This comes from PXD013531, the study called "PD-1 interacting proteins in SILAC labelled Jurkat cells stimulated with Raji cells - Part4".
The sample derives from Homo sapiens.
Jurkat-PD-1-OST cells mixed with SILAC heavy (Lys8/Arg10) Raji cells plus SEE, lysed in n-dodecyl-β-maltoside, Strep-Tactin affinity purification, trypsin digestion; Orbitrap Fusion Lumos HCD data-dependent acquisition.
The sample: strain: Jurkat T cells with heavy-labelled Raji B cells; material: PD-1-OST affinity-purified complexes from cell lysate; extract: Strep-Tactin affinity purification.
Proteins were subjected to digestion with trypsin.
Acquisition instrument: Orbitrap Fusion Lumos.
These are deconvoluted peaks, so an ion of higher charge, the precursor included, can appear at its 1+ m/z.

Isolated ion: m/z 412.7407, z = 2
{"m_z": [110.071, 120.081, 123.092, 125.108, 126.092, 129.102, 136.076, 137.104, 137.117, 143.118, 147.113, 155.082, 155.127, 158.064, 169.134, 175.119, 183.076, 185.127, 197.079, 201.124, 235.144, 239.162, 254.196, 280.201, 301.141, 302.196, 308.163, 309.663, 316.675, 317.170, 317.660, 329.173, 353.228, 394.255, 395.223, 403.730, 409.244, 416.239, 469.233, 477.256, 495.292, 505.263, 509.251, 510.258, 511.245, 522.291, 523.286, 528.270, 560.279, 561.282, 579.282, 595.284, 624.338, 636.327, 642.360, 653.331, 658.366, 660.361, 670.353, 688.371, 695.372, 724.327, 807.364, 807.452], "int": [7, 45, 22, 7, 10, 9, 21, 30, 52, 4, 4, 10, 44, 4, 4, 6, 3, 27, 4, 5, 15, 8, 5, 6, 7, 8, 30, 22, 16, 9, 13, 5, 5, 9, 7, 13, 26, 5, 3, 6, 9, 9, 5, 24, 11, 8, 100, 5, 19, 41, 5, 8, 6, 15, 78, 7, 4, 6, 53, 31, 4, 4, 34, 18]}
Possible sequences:
1. R[Label:13C(6)15N(4)]EIGGFK[Label:13C(6)15N(2)]	0.95
Mods: a heavy SILAC label on R1 and a heavy SILAC label on K7; Calculated monoisotopic mass: 823.4671 Da; Mass error: -0.3 ppm; Share of listed intensity explained: 42%; From protein: Dynein regulatory complex protein 9 (IQCG, Q9H095); Location: 411-417; Species: Homo sapiens; Stretches of unproven order: E2-I3
What each peak is:
  120.08 Imm-F
  137.12 y1-H2O
  155.13 y1
  302.20 y2
  409.24 b3
  416.24 y4
  495.29 a5
  523.29 b5
  642.36 a6
  653.33 b6-NH3
  658.37 y6
  670.35 b6